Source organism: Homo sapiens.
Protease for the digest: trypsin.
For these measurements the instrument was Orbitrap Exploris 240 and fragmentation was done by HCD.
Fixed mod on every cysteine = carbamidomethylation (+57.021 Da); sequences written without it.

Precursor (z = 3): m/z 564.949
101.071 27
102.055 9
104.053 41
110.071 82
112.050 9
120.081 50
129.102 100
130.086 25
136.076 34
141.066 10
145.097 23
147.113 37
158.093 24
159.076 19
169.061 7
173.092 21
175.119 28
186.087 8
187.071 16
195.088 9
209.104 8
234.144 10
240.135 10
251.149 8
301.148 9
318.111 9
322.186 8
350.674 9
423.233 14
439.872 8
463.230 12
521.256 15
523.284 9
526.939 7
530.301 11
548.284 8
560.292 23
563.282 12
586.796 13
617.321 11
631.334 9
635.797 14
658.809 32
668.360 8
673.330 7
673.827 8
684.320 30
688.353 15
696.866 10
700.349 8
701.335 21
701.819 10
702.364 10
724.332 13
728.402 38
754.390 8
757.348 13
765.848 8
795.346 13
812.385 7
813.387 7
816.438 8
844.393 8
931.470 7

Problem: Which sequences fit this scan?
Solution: TALHHAAFSGHGEMVK [very strong, 99%]

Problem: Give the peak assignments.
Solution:
102.06 immonium E
104.05 immonium M
110.07 immonium H
120.08 immonium F
129.10 y1-H2O
130.09 y1-NH3
145.10 a2
147.11 y1
173.09 b2
318.11 int(GEM)
322.19 int(ALH)
350.67 y6++
423.23 b4
560.29 b5
563.28 y5
631.33 b6
635.80 y12++
658.81 b13++
700.35 y6
702.36 b7
724.33 b14++
844.39 y8